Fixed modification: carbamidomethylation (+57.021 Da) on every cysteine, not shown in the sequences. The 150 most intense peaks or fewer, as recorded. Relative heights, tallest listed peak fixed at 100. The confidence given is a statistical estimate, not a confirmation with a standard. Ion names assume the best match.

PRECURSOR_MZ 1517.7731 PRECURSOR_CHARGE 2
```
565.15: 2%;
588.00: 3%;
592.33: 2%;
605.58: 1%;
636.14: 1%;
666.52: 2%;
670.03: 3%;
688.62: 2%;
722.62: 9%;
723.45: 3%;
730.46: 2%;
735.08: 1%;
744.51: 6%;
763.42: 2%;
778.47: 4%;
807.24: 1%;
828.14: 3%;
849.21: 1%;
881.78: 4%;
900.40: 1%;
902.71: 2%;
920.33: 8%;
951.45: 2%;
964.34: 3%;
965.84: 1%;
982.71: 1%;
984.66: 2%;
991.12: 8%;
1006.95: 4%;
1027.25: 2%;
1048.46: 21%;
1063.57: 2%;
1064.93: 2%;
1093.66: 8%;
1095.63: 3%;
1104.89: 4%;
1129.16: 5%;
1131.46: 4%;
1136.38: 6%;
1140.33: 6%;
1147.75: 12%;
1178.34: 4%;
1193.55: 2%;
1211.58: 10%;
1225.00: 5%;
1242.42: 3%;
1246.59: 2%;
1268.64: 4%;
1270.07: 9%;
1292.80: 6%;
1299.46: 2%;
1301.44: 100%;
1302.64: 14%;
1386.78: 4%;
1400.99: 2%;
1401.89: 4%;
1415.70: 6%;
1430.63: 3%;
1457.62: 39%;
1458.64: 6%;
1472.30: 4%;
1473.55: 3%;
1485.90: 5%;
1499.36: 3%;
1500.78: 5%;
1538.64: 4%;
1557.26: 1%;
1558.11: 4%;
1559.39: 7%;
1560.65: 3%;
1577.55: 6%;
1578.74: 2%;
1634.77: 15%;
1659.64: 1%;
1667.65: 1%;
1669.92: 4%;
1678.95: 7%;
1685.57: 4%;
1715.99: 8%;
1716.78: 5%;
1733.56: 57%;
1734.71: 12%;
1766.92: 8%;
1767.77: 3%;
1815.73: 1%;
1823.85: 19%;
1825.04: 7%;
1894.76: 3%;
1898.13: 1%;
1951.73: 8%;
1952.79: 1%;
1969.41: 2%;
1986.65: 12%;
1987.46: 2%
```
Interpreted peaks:
  920.33 y8
  1048.46 y10 +GA
  1147.75 y11 +V
  1301.44 y13 +PG
  1457.62 y15 +GV
  1669.92 y17 +LV
  1766.92 y18 +P
  1823.85 y19 +G
  1894.76 y20 +A
  1093.66 y23(2+) +YAG
  1270.07 y27(2+)
  1386.78 y29(2+) +AY
  1140.33 b11
  1211.58 b12 +A
  1577.55 b16
  1634.77 b17 +G
  1733.56 b18 +V
  1986.65 b21 +PGV
  1538.64 y16-18
  1458.64 y15 isotope
  1578.74 b16 isotope
  1734.71 b18 isotope
  1767.77 y18 isotope
  1825.04 y19 isotope
  1987.46 b21 isotope
Sequence: M(+15.99)DAYALAPYAGAGPLVGVPGVGAPTPFSFPK
P(correct): 99%
Other possibilities: none found
Modified residues: oxidation on M1
Chemical formula: C143H212N32O39S
Calculated mass: 3033.5310 Da
Intensity explained: 62%
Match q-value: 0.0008
Protein match: Protein FAM83H (FAM83H, Q6ZRV2)
Organism: Homo sapiens
Order not fixed by the main ion series: M1-D2, A3-Y4, A5-P8, Y9-G11, L15-V16, P19-G20, G22-A23, P24-K31

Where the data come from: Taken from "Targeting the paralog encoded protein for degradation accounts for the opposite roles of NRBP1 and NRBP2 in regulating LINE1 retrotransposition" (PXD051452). The sample comes from Homo sapiens. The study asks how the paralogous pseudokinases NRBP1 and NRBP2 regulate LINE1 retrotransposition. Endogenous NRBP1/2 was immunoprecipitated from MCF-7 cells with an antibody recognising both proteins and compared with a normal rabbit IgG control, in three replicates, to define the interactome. The sample: strain: MCF-7; material: cells; extract: immunoprecipitate, in-gel trypsin digest. Proteolysis was carried out with trypsin. Low-resolution MS/MS; allow 0.5 m/z on fragment masses.